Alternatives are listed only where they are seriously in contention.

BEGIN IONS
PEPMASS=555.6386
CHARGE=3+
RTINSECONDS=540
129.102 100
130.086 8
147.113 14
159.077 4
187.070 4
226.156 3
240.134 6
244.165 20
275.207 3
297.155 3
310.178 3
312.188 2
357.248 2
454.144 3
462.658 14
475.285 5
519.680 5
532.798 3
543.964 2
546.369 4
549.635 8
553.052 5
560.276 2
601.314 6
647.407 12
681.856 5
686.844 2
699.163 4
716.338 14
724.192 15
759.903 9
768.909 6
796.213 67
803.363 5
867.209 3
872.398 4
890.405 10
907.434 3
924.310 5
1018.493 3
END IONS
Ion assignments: y_1 +K = 147.113 | y_2 +K = 275.207 | y_5 +TGL = 546.369 | y_6 +T = 647.407 | y_9++ +SSK = 475.285 | y_10++ +D = 532.798 | b_5 = 601.314 | b_6 +D = 716.338 | b_7 +S = 803.363 | b_8 +S = 890.405 | b_9 +K = 1018.493 | b_10++ +T = 560.276 | b_14++ = 759.903 | y_1-H2O = 129.102 | y_1-NH3 = 130.086 | b_8-H2O = 872.398 | b_13-H2O++ = 686.844 | parent-H2O+++ = 549.635
Rank 1: MVRVDDSSKTTGLKK
Confidence in the match: high
Modifications: none
Molecular formula: C69H125N21O24S
Theoretical neutral mass: 1663.8927 Da
Protein: Verru_Chthon cassette protein A (Amuc_0172, B2ULX2)
Protein positions: 196-210
Species: Akkermansia muciniphila
Neutral mass: 1663.894 Da
Order not shown by the fragments: M1-D5, T11-L13

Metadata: The biological source of the sample is Akkermansia muciniphila ATCC BAA-835. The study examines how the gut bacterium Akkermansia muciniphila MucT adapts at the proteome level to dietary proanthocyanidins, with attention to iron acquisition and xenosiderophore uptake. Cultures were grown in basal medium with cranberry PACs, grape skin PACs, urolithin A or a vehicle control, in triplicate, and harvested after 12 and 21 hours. Experimental condition: strain: MucT (ATCC BAA-835); material: cells; medium: basal medium; treatment: vehicle control; time: 21 h. Proteins were digested with trypsin. Fragmentation: HCD; instrument: Orbitrap Exploris 480.